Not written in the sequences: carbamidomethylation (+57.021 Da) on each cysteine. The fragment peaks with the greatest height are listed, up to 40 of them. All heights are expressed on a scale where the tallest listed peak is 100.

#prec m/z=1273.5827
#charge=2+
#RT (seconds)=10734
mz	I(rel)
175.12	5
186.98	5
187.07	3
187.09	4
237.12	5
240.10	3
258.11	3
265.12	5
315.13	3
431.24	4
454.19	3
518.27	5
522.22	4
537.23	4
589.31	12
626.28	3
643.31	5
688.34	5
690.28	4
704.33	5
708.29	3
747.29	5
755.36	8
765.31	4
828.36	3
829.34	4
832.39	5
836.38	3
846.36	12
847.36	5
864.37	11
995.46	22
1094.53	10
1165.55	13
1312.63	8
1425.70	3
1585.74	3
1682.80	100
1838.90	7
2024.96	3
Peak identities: 175.12: y1 +R, 431.24: y4 +GQA, 518.27: y5 +S, 589.31: y6 +A, 704.33: y7 +D, 832.39: y8 +Q, 995.46: y9 +Y, 1094.53: y10 +V, 1165.55: y11 +A, 1312.63: y12 +F, 1425.70: y13 +L, 1585.74: y14 +C, 1682.80: y15 +P, 1838.90: y17 +GV, 2024.96: y19 +GE, 265.12: b2 +TY, 522.22: b4 +EQ, 708.29: b6 +GE, 765.31: b7 +G, 864.37: b8 +V, 690.28: b6-H2O, 747.29: b7-H2O, 846.36: b8-H2O, 847.36: b8-NH3, 237.12: a2, 836.38: a8, 187.07: internal-GE, 240.10: internal-EQ-H2O, 258.11: internal-EQ, 315.13: internal-EQG
Match: TYEQGEGVPCLFAVYQDASGQAR - 0.99
Modified residues: only the fixed ones | Calculated mass: 2545.1544 Da | Precursor error: -1.4 ppm | Order not fixed by the main ion series: T1-Y2, E3-Q4, G5-E6, G20-A22

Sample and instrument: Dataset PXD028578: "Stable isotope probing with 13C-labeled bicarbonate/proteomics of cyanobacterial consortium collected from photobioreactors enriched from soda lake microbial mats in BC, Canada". The sample derives from Phormidium sp. OSCR. Conditions of this sample: material: cell pellet; treatment: 13C-bicarbonate (2% 13C); setting: stirred photobioreactor, 16:8 h light:dark. Proteolysis was carried out with trypsin. Instrument and fragmentation method: Q Exactive, HCD.